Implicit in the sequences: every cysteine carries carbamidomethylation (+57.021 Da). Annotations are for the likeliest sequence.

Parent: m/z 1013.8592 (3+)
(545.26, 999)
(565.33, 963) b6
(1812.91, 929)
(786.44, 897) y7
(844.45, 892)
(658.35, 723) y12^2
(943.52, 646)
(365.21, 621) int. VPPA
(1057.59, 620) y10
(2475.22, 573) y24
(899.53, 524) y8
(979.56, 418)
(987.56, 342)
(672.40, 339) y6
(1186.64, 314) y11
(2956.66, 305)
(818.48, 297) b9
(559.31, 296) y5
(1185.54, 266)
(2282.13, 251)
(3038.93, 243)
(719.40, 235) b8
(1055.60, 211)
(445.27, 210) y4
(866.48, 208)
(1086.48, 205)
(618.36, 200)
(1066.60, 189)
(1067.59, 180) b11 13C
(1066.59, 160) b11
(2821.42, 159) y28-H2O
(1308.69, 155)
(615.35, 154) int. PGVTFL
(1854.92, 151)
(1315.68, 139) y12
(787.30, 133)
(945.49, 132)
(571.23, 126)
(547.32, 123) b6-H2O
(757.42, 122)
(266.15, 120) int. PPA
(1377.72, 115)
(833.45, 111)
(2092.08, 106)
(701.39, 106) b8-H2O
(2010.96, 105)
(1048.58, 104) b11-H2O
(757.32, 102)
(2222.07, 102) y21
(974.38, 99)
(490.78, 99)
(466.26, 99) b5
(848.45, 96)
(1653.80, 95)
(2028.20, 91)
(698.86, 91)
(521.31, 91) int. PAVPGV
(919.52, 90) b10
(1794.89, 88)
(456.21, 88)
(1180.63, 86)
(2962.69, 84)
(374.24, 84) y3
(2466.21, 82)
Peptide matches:
  TVPPAVPGVTFLSGGQSEEEASINLNAINK [confident, 99%]
PTMs: none; Molecular formula: C133H215N35O46; Monoisotopic mass: 3038.5560 Da; Error: -0.1 ppm; Residues whose order the peaks leave open: T1-A5, P7-G8, L12-E18, A21-S22, I28-K30

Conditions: organism=Mus musculus. Sample details: material: sperm from caudal epididymis; time: 8 weeks old; multiplexed genotypes: Tmem232 knockout and wild type. Proteins were digested with trypsin. Acquisition instrument: timsTOF Pro. Note that fragments of known charge are reported as if singly charged.